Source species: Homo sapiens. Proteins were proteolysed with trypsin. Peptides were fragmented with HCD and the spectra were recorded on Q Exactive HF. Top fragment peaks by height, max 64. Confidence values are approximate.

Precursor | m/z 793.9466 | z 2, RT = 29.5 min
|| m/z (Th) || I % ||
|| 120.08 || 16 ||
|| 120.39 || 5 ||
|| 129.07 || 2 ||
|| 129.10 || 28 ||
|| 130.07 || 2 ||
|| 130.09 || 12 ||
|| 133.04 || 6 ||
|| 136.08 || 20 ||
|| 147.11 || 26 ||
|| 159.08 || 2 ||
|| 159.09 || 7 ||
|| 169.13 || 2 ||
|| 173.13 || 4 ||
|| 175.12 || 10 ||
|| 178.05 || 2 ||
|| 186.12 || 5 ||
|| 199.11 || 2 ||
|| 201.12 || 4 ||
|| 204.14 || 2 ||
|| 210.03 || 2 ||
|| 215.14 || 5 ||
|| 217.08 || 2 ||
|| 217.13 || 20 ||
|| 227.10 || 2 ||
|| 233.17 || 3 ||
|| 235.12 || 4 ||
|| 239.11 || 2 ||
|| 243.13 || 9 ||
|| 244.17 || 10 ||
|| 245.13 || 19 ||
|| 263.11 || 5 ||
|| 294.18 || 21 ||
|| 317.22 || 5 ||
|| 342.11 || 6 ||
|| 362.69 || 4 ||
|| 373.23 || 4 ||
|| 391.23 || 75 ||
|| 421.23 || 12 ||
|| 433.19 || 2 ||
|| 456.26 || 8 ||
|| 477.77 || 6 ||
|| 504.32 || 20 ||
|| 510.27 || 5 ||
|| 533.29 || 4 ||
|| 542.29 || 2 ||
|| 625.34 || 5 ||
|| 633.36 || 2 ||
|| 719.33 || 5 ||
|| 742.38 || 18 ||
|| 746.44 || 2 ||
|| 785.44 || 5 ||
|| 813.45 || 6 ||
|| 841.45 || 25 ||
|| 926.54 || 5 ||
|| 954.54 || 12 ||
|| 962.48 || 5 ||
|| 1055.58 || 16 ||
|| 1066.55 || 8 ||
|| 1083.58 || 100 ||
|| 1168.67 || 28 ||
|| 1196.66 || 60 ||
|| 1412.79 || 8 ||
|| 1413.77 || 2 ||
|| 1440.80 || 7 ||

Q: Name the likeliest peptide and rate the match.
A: RVAEGTQVLELPFK
Confidence: 0.99
Also possible: none

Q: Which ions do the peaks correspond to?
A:
ion	m/z
immonium F	120.08
y1-H2O	129.10
y1-NH3	130.09
y1	147.11
int(GT)	159.08
int(LE-CO)	215.14
int(PF-CO)	217.13
int(LE)	243.13
int(PF)	245.13
y2	294.18
b7-H2O++	362.69
y3-H2O	373.23
y3	391.23
b8++	421.23
b4	456.26
b9++	477.77
y4	504.32
b10-H2O++	533.29
b10++	542.29
y5	633.36
b7	742.38
y6	746.44
prec-NH3++	785.44
a8	813.45
b8	841.45
a9	926.54
b9	954.54
a10	1055.58
b10-NH3	1066.55
b10	1083.58
a11	1168.67
b11	1196.66
y13-H2O	1412.79
y13-NH3	1413.77
b13	1440.80

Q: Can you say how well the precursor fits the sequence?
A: The error is -2.6 ppm, given a calculated m/z of 793.9487.

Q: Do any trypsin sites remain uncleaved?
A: No cut occurred after R1, so the count is 1.

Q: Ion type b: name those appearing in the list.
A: b4, b7, b8, b9, b10, b11 and b13.